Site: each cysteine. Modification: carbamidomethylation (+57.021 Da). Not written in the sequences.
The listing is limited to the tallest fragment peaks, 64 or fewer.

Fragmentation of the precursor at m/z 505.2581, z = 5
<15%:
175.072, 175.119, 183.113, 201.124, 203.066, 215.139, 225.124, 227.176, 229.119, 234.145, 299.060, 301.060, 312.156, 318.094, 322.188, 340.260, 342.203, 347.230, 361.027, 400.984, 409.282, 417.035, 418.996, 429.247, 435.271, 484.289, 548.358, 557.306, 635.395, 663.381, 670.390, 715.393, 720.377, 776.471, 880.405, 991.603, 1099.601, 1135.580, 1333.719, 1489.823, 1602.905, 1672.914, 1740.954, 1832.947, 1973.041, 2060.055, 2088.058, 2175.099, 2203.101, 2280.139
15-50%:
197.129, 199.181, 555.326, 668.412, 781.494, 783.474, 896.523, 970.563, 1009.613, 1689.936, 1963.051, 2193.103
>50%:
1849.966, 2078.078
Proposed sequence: ELSDDLCSLRPHEVRPVLACR
Confidence: 99%
Other candidates: nothing close
Error: +0.5 ppm
Matched intensity: 61%
Organism: Enterobacter cloacae
Measured neutral mass: 2521.254 Da
Fragment matches: 175.072: internal-SD-CO | 175.119: y1 | 183.113: internal-LS-H2O | 197.129: internal-PV | 201.124: internal-LS | 203.066: internal-SD | 215.139: a2 | 225.124: b2-H2O | 229.119: internal-DL | 312.156: b3-H2O | 318.094: internal-SDD | 715.393: y6 | 970.563: y8 | 1099.601: y9 | 1333.719: y11 | 1489.823: y12 | 1602.905: y13 | 1672.914: y14-NH3 | 1689.936: y14 | 1832.947: y15-NH3 | 1849.966: y15 | 1963.051: y16 | 2060.055: y17-H2O | 2078.078: y17 | 2175.099: y18-H2O | 2193.103: y18 | 2280.139: y19

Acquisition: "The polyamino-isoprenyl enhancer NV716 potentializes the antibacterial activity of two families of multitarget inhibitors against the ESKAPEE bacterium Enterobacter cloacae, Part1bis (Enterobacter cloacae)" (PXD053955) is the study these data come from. Sample from Enterobacter cloacae. Conditions of this sample: strain: ATCC 23355; material: cell lysate; extract: streptavidin enrichment of click-labelled proteins. Proteins were cut into peptides with trypsin. Mass spectrometer: Q Exactive Plus. Multiply charged fragments may be listed at their singly charged m/z, since the data were charge-deconvoluted.